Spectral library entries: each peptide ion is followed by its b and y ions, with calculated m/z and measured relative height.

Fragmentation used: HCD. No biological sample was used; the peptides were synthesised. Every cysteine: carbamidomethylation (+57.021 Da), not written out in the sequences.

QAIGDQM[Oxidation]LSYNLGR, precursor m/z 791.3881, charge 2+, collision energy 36
1. (175.1190, 22) (y1)
2. (200.1030, 55) (b2)
3. (232.1404, 35) (y2)
4. (313.1870, 27) (b3)
5. (345.2245, 21) (y3)
6. (459.2674, 30) (y4)
7. (485.2354, 5) (b5)
8. (622.3307, 40) (y5)
9. (709.3628, 100) (y6)
10. (822.4468, 71) (y7)
11. (969.4822, 15) (y8)
12. (1097.5408, 10) (y9)
13. (1212.5677, 5) (y10)
14. (1269.5892, 23) (y11)

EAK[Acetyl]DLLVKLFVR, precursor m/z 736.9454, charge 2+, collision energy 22
1. (175.1190, 29) (y1)
2. (371.1925, 49) (b3)
3. (421.2558, 27) (y3)
4. (486.2195, 16) (b4)
5. (534.3398, 28) (y4)
6. (599.3035, 23) (b5)
7. (636.9056, 97) (y10^2)
8. (662.4348, 87) (y5)
9. (672.4241, 74) (y11^2)
10. (712.3876, 30) (b6)
11. (761.5032, 100) (y6)
12. (811.4560, 17) (b7)
13. (874.5873, 60) (y7)
14. (987.6713, 61) (y8)
15. (1102.6982, 71) (y9)
16. (1298.7719, 19) (b11)

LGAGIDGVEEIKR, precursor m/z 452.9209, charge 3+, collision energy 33
1. (171.1128, 55) (b2)
2. (175.1190, 26) (y1)
3. (242.1499, 7) (b3)
4. (299.1714, 9) (b4)
5. (303.2139, 11) (y2)
6. (337.6952, 5) (y5^2)
7. (387.2294, 4) (y6^2)
8. (415.7402, 20) (y7^2)
9. (416.2980, 12) (y3)
10. (473.2536, 30) (y8^2)
11. (529.7957, 9) (y9^2)
12. (545.3406, 23) (y4)
13. (558.3064, 26) (y10^2)
14. (593.8250, 12) (y11^2)
15. (622.3357, 25) (y12^2)
16. (674.3832, 66) (y5)
17. (773.4516, 13) (y6)
18. (830.4730, 57) (y7)
19. (945.5000, 100) (y8)
20. (1058.5841, 3) (y9)
21. (1115.6055, 6) (y10)

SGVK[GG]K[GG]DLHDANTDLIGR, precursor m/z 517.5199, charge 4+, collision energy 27
1. (145.0608, 2) (b2)
2. (173.1159, 6) (y3^2)
3. (175.1190, 7) (y1)
4. (229.6579, 7) (y4^2)
5. (232.1404, 65) (y2)
6. (244.1292, 3) (b3)
7. (337.6952, 2) (y6^2)
8. (345.2245, 100) (y3)
9. (422.2196, 1) (b6^2)
10. (458.3085, 65) (y4)
11. (465.2321, 4) (b11^3)
12. (486.2671, 7) (b4)
13. (498.9147, 6) (b12^3)
14. (537.2570, 5) (b13^3)
15. (547.2911, 2) (b8^2)
16. (573.3355, 20) (y5)
17. (604.8046, 3) (b9^2)
18. (640.3231, 15) (b10^2)
19. (674.3832, 3) (y6)
20. (697.3445, 39) (b11^2)
21. (728.4050, 7) (b5)
22. (747.8684, 17) (b12^2)
23. (805.3819, 71) (b13^2)
24. (843.4319, 3) (b6)
25. (861.9239, 15) (b14^2)
26. (956.5160, 2) (b7)
27. (1093.5748, 1) (b8)

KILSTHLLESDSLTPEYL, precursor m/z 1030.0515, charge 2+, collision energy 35
1. (132.1019, 20) (y1)
2. (242.1863, 6) (b2)
3. (295.1652, 95) (y2)
4. (355.2704, 5) (b3)
5. (424.2078, 7) (y3)
6. (518.3135, 6) (b9^2)
7. (521.2606, 100) (y4)
8. (619.3430, 14) (b11^2)
9. (622.3083, 17) (y5)
10. (662.8590, 21) (b12^2)
11. (680.4090, 20) (b6)
12. (769.9249, 8) (b14^2)
13. (793.4930, 42) (b7)
14. (906.5771, 27) (b8)
15. (1035.6198, 25) (b9)
16. (1237.6787, 11) (b11)
17. (1437.7948, 11) (b13)
18. (1538.8424, 7) (b14)

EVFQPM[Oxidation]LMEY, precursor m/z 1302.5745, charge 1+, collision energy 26
1. (229.1183, 1) (b2)
2. (376.1867, 1) (b3)
3. (504.2453, 4) (b4)
4. (601.2980, 1) (b5)
5. (748.3334, 5) (b6)
6. (799.3365, 100) (y6)
7. (861.4175, 10) (b7)
8. (927.3951, 6) (y7)
9. (992.4580, 14) (b8)
10. (1074.4635, 3) (y8)
11. (1121.5006, 11) (b9)

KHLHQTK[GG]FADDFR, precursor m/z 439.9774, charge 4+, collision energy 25
1. (175.1190, 8) (y1)
2. (219.1108, 4) (y3^2)
3. (258.6557, 13) (b4^2)
4. (266.1612, 4) (b2)
5. (276.6243, 3) (y4^2)
6. (312.1428, 3) (y5^2)
7. (322.1874, 100) (y2)
8. (322.6850, 7) (b5^2)
9. (329.8543, 2) (b7^3)
10. (373.2088, 7) (b6^2)
11. (378.8771, 6) (b8^3)
12. (385.6770, 3) (y6^2)
13. (402.5561, 14) (b9^3)
14. (414.5352, 1) (y9^3)
15. (437.2143, 54) (y3)
16. (440.8984, 7) (b10^3)
17. (479.2408, 6) (b11^3)
18. (494.2778, 7) (b7^2)
19. (497.9161, 1) (y11^3)
20. (506.7460, 3) (y7^2)
21. (516.3041, 7) (b4)
22. (528.2635, 1) (b12^3)
23. (543.6025, 34) (y12^3)
24. (552.2413, 96) (y4)
25. (557.2698, 7) (y8^2)
26. (567.8120, 11) (b8^2)
27. (603.3306, 10) (b9^2)
28. (621.2991, 3) (y9^2)
29. (623.2784, 44) (y5)
30. (644.3627, 2) (b5)
31. (660.8440, 2) (b10^2)
32. (718.3575, 2) (b11^2)
33. (745.4104, 2) (b6)
34. (770.3468, 22) (y6)

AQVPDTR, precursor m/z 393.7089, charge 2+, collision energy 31
1. (175.1190, 6) (y1)
2. (200.1030, 76) (b2)
3. (244.6268, 8) (y4^2)
4. (276.1666, 100) (y2)
5. (299.1714, 4) (b3)
6. (391.1936, 3) (y3)
7. (488.2463, 49) (y4)
8. (587.3148, 26) (y5)

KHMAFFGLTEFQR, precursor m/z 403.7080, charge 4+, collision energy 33
1. (175.1190, 61) (y1)
2. (199.1045, 4) (b3^2)
3. (225.6266, 8) (y3^2)
4. (266.1612, 9) (b2)
5. (303.1775, 43) (y2)
6. (308.1572, 3) (b5^2)
7. (345.1811, 2) (b9^3)
8. (381.6914, 3) (b6^2)
9. (388.1953, 2) (b10^3)
10. (397.2016, 7) (b3)
11. (410.2021, 8) (b7^2)
12. (450.2459, 100) (y3)
13. (466.7442, 2) (b8^2)
14. (468.2387, 4) (b4)
15. (579.2885, 43) (y4)
16. (615.3072, 7) (b5)
17. (680.3362, 16) (y5)
18. (762.3755, 4) (b6)
19. (819.3970, 24) (b7)
20. (850.4418, 2) (y7)
21. (932.4811, 3) (b8)

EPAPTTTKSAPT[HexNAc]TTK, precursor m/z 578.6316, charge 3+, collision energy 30
1. (147.1128, 56) (y1)
2. (227.1026, 15) (b2)
3. (248.1605, 82) (y2)
4. (298.1397, 4) (b3)
5. (327.1712, 3) (y4^2)
6. (349.2082, 44) (y3)
7. (518.7797, 26) (y8^2)
8. (569.3035, 47) (y9^2)
9. (619.8273, 22) (y10^2)
10. (670.3512, 37) (y11^2)
11. (718.8776, 100) (y12^2)
12. (750.3880, 92) (y5)
13. (754.3961, 75) (y13^2)
14. (821.4251, 5) (y6)
15. (908.4571, 20) (y7)
16. (1036.5521, 38) (y8)
17. (1137.5997, 19) (y9)

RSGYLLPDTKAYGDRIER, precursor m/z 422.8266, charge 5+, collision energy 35
1. (175.1190, 55) (y1)
2. (244.1404, 3) (b2)
3. (287.1770, 19) (y4^2)
4. (301.1619, 30) (b3)
5. (304.1616, 3) (y2)
6. (327.1700, 3) (y8^3)
7. (344.6905, 1) (y5^2)
8. (369.8683, 3) (y9^3)
9. (373.2012, 13) (y6^2)
10. (403.5509, 11) (y10^3)
11. (417.2456, 8) (y3)
12. (441.8932, 12) (y11^3)
13. (454.7329, 26) (y7^2)
14. (464.2252, 93) (b4)
15. (474.2442, 60) (y12^3)
16. (474.9174, 14) (b13^3)
17. (490.2514, 87) (y8^2)
18. (511.9388, 1) (y13^3)
19. (554.2989, 37) (y9^2)
20. (573.3467, 8) (y4)
21. (577.3093, 100) (b5)
22. (604.8228, 79) (y10^2)
23. (662.3362, 64) (y11^2)
24. (690.3933, 5) (b6)
25. (710.8626, 14) (y12^2)
26. (711.8724, 4) (b13^2)
27. (745.3951, 1) (y6)
28. (908.4584, 2) (y7)
29. (979.4955, 1) (y8)

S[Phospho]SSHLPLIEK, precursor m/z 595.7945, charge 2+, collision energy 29
1. (147.1128, 57) (y1)
2. (276.1554, 50) (y2)
3. (389.2395, 16) (y3)
4. (425.2633, 62) (y7^2)
5. (468.7793, 14) (y8^2)
6. (479.1286, 15) (b4)
7. (512.2953, 13) (y9^2)
8. (592.2126, 27) (b5)
9. (599.3763, 100) (y5)
10. (712.4603, 33) (y6)
11. (802.3495, 13) (b7)
12. (849.5193, 20) (y7)
13. (915.4335, 9) (b8)
14. (1044.4762, 11) (b9)

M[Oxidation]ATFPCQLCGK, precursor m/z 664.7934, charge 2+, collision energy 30
1. (147.1128, 3) (y1)
2. (204.1343, 5) (y2)
3. (219.0798, 49) (b2)
4. (320.1275, 16) (b3)
5. (364.1649, 14) (y3)
6. (431.6991, 20) (y7^2)
7. (477.2490, 8) (y4)
8. (505.2333, 6) (y8^2)
9. (605.3076, 6) (y5)
10. (765.3382, 9) (y6)
11. (862.3910, 100) (y7)
12. (1009.4594, 30) (y8)
13. (1110.5071, 18) (y9)
14. (1181.5442, 4) (y10)

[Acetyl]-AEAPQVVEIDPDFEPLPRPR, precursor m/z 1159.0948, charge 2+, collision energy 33
1. (175.1190, 1) (y1)
2. (243.0975, 8) (b2)
3. (272.1717, 4) (y2)
4. (314.1347, 11) (b3)
5. (411.1874, 1) (b4)
6. (525.3256, 3) (y4)
7. (539.2460, 7) (b5)
8. (612.3302, 100) (y10^2)
9. (638.3144, 13) (b6)
10. (726.3857, 3) (y12^2)
11. (735.4624, 10) (y6)
12. (737.3828, 6) (b7)
13. (864.5050, 1) (y7)
14. (866.4254, 2) (b8)
15. (1002.5311, 3) (y17^2)
16. (1011.5734, 12) (y8)
17. (1038.0497, 4) (y18^2)
18. (1223.6531, 31) (y10)